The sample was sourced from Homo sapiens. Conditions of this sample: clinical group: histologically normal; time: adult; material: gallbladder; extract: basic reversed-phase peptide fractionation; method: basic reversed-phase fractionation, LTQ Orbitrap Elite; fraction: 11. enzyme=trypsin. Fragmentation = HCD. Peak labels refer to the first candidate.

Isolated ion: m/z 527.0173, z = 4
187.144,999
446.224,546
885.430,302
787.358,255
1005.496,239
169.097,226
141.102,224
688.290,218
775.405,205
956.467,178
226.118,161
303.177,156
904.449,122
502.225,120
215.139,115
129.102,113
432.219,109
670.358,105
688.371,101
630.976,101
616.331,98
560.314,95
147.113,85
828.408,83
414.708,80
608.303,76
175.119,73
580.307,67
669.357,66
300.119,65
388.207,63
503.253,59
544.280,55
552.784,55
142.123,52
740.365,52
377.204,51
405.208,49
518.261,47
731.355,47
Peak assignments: a2 (187.144); y8 (1005.496); y6 (775.405); y2 (303.177); y7 (904.449); int. ETRN[+0.9840] (502.225); b2 (215.139); y3 (432.219); y5-H2O (670.358); y5 (688.371); y16^3 (630.976); y4 (560.314); b15-H2O^2 (828.408); y1 (175.119); y6^2 (388.207); y8^2 (503.253); y9^2 (552.784)
Best candidate: TIETRN[+0.9840]GEVVTESQKEQR (confident, 98%)
PTMs: deamidation on N6
Theoretical neutral mass: 2104.0396 Da
Precursor error: +0.2 ppm
Intensity explained: 47%
Species: Homo sapiens
Precursor neutral mass: 2104.040 Da
Order taken from the database: T1-I2, E3-V9